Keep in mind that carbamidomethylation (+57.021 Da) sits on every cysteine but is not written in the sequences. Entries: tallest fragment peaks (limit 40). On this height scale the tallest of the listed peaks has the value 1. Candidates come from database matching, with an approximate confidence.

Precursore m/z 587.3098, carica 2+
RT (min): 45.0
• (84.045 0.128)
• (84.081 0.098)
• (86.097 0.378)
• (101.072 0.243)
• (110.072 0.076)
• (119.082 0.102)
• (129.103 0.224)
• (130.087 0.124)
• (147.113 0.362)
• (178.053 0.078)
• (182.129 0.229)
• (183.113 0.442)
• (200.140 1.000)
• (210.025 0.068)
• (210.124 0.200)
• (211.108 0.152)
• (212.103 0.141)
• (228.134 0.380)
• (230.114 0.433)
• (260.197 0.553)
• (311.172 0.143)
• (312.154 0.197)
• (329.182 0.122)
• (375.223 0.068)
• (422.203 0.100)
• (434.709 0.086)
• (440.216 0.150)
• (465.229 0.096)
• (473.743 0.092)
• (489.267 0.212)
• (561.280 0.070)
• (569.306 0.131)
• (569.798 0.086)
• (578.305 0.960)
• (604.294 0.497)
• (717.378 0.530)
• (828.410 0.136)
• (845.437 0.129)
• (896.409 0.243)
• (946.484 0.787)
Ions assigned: 84.045 is imm Q-NH3, 84.081 is imm K-NH3, 86.097 is imm L/I, 101.072 is a1, 129.103 is y1-H2O, 130.087 is y1-NH3, 147.113 is y1, 200.140 is a2, 210.124 is b2-H2O, 211.108 is b2-NH3, 212.103 is internal TQ-H2O, 228.134 is b2, 230.114 is internal TQ, 260.197 is y2, 311.172 is b3-H2O, 312.154 is b3-NH3, 329.182 is b3, 375.223 is y3, 440.216 is b4-NH3, 465.229 is y8-NH3^2+, 473.743 is y8^2+, 489.267 is y4, 578.305 is p-H2O^2+, 604.294 is y5, 717.378 is y6, 828.410 is y7-NH3, 845.437 is y7, 896.409 is b8-H2O, 946.484 is y8
Top candidate: QVTQIDNDLK, probability 99%
Chemical formula: C49H84N14O19
Monoisotopic mass: 1172.6037 Da
Mass error: +1.1 ppm
Matched intensity: 86%
Bonds covered: 8 of 9
Residues the ladder does not order: Q1-V2

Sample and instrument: The study's record names Caenorhabditis briggsae and Pristionchus pacificus. The study tests whether the nematode GTSF-1 binds the RNA-dependent RNA polymerase RRF-3, rather than PIWI, across nematode species, and maps the binding domain. Immunoprecipitation with mass spectrometry of GTSF-1 from gravid adult lysates of C. briggsae and P. pacificus was compared with rabbit IgG control pull-downs or gtsf-1 deletion animals, with 4 biological replicates. Sample details: material: whole animals (gravid adults); genotype: wild type; treatment: IgG control (rabbit IgG); time: adult; extract: immunoprecipitation. The peptides result from digestion with trypsin. Fragmentation by HCD; spectra measured on Q Exactive Plus.